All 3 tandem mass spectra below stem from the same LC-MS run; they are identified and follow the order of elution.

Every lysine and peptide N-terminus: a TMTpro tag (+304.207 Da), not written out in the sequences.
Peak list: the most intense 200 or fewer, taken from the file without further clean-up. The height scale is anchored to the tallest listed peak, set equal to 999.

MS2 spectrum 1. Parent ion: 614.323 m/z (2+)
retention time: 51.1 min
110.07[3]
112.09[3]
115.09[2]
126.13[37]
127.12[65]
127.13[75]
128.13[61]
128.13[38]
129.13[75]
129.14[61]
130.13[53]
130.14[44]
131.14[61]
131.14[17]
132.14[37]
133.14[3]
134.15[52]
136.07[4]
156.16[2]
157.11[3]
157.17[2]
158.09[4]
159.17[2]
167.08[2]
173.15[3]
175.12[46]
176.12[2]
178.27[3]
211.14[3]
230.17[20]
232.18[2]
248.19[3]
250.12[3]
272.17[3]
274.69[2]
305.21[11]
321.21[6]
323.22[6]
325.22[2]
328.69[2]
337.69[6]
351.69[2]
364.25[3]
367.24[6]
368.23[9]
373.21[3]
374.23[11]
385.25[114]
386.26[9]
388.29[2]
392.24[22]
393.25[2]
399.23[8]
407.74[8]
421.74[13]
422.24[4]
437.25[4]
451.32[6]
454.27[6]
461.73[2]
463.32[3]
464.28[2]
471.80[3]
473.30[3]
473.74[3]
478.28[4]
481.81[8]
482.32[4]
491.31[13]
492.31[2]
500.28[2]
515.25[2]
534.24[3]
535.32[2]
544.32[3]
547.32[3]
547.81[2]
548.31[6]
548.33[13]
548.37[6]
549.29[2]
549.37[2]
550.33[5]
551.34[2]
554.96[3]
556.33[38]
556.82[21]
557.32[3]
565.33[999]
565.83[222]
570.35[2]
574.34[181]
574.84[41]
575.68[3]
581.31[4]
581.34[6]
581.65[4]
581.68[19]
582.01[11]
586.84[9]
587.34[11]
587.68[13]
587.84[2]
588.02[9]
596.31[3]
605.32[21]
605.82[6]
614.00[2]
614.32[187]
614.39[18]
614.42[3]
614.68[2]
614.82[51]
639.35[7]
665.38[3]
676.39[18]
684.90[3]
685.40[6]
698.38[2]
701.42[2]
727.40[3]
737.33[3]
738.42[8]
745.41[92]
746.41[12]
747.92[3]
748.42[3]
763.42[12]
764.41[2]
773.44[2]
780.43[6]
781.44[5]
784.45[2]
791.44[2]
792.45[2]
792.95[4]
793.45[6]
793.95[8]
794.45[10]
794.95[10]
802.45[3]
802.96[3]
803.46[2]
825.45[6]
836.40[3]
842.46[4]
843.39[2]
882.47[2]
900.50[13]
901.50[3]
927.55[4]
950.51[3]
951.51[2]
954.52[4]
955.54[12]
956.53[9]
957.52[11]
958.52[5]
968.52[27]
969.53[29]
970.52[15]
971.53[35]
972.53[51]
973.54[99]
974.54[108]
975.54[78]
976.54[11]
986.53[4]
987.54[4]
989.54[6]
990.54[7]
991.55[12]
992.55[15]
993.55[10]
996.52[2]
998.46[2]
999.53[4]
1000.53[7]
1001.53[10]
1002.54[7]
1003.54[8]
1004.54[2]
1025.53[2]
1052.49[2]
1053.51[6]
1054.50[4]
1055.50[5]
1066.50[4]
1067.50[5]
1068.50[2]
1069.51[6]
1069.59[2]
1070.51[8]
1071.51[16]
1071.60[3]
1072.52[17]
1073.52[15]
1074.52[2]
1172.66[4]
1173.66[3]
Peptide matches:
- SVGQS[Phospho]PLR: 0.99
Assigned peaks:
175.12: y1
385.25: y3
737.33: y6
836.40: y7
392.24: b1
491.31: b2
548.33: b3
676.39: b4
843.39: b5
157.11: y1-H2O
158.09: y1-NH3
367.24: y3-H2O
368.23: y3-NH3
454.27: y4-H3PO4
534.24: y4-H2O
639.35: y6-H3PO4
738.42: y7-H3PO4
473.30: b2-H2O
745.41: b5-H3PO4
842.46: b6-H3PO4
955.54: b7-H3PO4
364.25: a1
463.32: a2
565.33: precursor-H3PO4++
605.32: precursor-H2O++
614.32: precursor++
211.14: int. PL
112.09: imm R-NH3
305.21: intact tag
126.13: reporter ion
127.12: reporter ion
127.13: reporter ion
128.13: reporter ion
128.13: reporter ion
129.13: reporter ion
129.14: reporter ion
130.13: reporter ion
130.14: reporter ion
131.14: reporter ion
131.14: reporter ion
132.14: reporter ion
133.14: reporter ion
134.15: reporter ion
176.12: y1 isotope
386.26: y3 isotope
393.25: b1 isotope
492.31: b2 isotope
565.83: precursor-H3PO4++ isotope
605.82: precursor-H2O++ isotope
746.41: b5-H3PO4 isotope

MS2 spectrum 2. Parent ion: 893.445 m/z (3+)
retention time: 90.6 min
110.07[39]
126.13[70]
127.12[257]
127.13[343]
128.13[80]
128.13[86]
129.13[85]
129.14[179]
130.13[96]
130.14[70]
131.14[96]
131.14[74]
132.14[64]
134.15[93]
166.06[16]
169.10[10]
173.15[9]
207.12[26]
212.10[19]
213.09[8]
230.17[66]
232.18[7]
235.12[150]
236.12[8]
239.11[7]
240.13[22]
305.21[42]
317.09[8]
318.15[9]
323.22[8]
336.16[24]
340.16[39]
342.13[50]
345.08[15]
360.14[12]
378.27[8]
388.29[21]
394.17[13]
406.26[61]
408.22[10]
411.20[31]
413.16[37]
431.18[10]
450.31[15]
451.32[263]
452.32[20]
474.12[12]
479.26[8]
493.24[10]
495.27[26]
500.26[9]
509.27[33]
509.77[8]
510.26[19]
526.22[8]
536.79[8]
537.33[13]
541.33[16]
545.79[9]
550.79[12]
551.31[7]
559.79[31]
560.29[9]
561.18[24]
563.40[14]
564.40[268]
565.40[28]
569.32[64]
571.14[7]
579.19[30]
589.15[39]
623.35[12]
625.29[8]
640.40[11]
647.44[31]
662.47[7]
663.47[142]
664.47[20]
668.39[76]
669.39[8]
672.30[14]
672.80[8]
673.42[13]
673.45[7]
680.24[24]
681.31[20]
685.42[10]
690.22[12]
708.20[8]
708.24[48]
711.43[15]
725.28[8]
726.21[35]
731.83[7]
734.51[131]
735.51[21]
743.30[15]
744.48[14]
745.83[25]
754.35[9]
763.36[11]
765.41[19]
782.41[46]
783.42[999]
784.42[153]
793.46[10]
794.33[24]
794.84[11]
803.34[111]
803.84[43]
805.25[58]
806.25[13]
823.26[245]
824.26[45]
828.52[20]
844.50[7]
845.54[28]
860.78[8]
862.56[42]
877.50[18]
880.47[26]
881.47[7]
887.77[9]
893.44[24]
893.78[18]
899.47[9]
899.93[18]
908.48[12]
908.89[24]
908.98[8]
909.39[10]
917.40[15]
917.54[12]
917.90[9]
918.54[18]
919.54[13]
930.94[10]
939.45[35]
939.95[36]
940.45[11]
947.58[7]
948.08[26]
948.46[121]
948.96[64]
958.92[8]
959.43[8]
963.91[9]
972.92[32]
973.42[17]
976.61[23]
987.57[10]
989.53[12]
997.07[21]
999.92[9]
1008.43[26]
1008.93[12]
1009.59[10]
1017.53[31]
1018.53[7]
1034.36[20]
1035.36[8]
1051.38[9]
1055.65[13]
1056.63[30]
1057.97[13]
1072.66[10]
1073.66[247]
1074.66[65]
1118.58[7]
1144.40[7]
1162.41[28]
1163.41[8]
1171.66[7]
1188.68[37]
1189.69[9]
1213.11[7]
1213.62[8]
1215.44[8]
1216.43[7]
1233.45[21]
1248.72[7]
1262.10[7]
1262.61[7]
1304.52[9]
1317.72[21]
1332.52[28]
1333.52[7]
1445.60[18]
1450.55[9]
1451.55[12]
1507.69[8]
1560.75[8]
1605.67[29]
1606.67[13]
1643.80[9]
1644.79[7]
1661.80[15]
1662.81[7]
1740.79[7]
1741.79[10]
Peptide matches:
- TYVDPHTY[Phospho]EDPNQAVLK: 0.98
Assigned peaks:
451.32: y1
564.40: y2
663.47: y3
734.51: y4
862.56: y5
976.61: y6
1073.66: y7
537.33: y7++
1188.68: y8
1317.72: y9
1560.75: y10
1661.80: y11
899.93: y12++
948.46: y13++
406.26: b1
569.32: b2
668.39: b3
783.42: b4
880.47: b5
1017.53: b6
509.27: b6++
1118.58: b7
559.79: b7++
681.31: b8++
745.83: b9++
1605.67: b10
803.34: b10++
908.89: b12++
972.92: b13++
1008.43: b14++
1057.97: b15++
845.54: y5-NH3
1056.63: y7-NH3
1171.66: y8-NH3
1643.80: y11-H2O
939.45: y13-H2O++
551.31: b2-H2O
765.41: b4-H2O
500.26: b6-H2O++
550.79: b7-H2O++
672.30: b8-H2O++
794.33: b10-H2O++
963.91: b13-H2O++
999.92: b14-NH3++
378.27: a1
541.33: a2
640.40: a3
989.53: a6
860.78: precursor-H3PO4+++
887.77: precursor-NH3+++
893.44: precursor+++
207.12: int. PH-CO
212.10: int. PN
213.09: int. DP
235.12: int. PH
239.11: int. HT
317.09: int. TY[Phospho]-CO
318.15: int. PHT-H2O
336.16: int. PHT
340.16: int. PNQ
342.13: int. EDP
345.08: int. TY[Phospho]
411.20: int. PNQA
474.12: int. TY[Phospho]E
510.26: int. PNQAV
579.19: int. PHTY[Phospho]
589.15: int. TY[Phospho]ED
623.35: int. PNQAVL
708.24: int. PHTY[Phospho]E
823.26: int. PHTY[Phospho]ED
110.07: imm H
305.21: intact tag
126.13: reporter ion
127.12: reporter ion
127.13: reporter ion
128.13: reporter ion
128.13: reporter ion
129.13: reporter ion
129.14: reporter ion
130.13: reporter ion
130.14: reporter ion
131.14: reporter ion
131.14: reporter ion
132.14: reporter ion
134.15: reporter ion
236.12: int. PH isotope
452.32: y1 isotope
509.77: b6++ isotope
560.29: b7++ isotope
565.40: y2 isotope
664.47: y3 isotope
669.39: b3 isotope
672.80: b8-H2O++ isotope
735.51: y4 isotope
784.42: b4 isotope
794.84: b10-H2O++ isotope
803.84: b10++ isotope
824.26: int. PHTY[Phospho]ED isotope
881.47: b5 isotope
893.78: precursor+++ isotope
909.39: b12++ isotope
939.95: y13-H2O++ isotope
940.45: y13-H2O++ 2nd isotope
948.96: y13++ isotope
973.42: b13++ isotope
1008.93: b14++ isotope
1018.53: b6 isotope
1074.66: y7 isotope
1189.69: y8 isotope
1606.67: b10 isotope
1644.79: y11-H2O isotope
1662.81: y11 isotope

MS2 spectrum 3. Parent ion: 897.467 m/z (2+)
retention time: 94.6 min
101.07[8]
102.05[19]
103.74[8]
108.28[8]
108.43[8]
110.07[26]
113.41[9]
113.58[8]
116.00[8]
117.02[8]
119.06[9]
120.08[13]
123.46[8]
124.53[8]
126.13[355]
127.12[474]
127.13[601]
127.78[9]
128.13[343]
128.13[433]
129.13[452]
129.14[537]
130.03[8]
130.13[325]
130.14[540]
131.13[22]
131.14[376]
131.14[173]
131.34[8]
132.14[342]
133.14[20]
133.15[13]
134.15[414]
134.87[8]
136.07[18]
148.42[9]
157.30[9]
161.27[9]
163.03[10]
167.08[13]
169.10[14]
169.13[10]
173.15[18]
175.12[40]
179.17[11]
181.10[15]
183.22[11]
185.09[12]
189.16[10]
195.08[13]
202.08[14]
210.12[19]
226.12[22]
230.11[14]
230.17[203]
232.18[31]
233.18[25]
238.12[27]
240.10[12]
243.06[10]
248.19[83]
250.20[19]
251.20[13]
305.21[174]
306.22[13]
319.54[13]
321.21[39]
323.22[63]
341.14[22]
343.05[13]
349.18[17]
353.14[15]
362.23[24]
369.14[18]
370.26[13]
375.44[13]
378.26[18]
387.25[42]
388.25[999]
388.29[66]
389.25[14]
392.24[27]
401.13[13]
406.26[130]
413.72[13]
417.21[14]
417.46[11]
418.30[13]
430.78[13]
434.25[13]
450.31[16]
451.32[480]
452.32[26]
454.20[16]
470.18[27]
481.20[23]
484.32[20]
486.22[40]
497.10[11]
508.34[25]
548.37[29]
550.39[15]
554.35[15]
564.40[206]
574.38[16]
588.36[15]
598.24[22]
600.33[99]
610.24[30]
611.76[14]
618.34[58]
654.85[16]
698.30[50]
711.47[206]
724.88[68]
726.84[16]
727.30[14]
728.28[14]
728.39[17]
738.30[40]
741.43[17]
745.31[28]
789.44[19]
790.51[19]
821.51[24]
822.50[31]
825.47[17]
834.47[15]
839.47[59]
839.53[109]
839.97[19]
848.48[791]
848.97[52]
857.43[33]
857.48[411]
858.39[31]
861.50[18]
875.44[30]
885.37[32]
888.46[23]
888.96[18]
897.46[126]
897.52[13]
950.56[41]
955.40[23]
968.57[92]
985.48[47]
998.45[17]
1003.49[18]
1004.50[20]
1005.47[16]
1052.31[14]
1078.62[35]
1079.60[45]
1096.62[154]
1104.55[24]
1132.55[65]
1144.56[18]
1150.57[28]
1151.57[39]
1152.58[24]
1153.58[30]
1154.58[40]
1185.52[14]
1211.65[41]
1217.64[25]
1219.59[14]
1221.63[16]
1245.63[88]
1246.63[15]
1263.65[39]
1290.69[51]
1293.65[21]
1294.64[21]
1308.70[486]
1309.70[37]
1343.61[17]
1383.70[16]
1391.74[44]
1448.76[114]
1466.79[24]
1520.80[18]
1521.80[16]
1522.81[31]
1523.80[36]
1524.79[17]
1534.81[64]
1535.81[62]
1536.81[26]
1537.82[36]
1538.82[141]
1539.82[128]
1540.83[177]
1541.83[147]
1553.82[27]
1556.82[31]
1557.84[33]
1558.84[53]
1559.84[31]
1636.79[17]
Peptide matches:
- T[Phospho]PDQEQFLK: 0.99
Assigned peaks:
451.32: y1
564.40: y2
711.47: y3
839.53: y4
968.57: y5
1096.62: y6
1211.65: y7
1308.70: y8
654.85: y8++
486.22: b1
698.30: b3
955.40: b5
1343.61: b8
821.51: y4-H2O
822.50: y4-NH3
950.56: y5-H2O
1078.62: y6-H2O
1079.60: y6-NH3
1290.69: y8-H2O
600.33: b3-H3PO4
728.39: b4-H3PO4
857.43: b5-H3PO4
985.48: b6-H3PO4
1132.55: b7-H3PO4
1245.63: b8-H3PO4
848.48: precursor-H3PO4++
888.46: precursor-H2O++
897.46: precursor++
341.14: int. PDQ
470.18: int. PDQE
598.24: int. PDQEQ
745.31: int. PDQEQF
101.07: imm Q
102.05: imm E
120.08: imm F
305.21: intact tag
126.13: reporter ion
127.12: reporter ion
127.13: reporter ion
128.13: reporter ion
128.13: reporter ion
129.13: reporter ion
129.14: reporter ion
130.13: reporter ion
130.14: reporter ion
131.13: reporter ion
131.14: reporter ion
131.14: reporter ion
132.14: reporter ion
133.14: reporter ion
133.15: reporter ion
134.15: reporter ion
306.22: intact tag isotope
452.32: y1 isotope
848.97: precursor-H3PO4++ isotope
888.96: precursor-H2O++ isotope
1246.63: b8-H3PO4 isotope
1309.70: y8 isotope

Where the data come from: Conditions of this sample: fraction: 5. The protease used was trypsin. Fragmentation | HCD.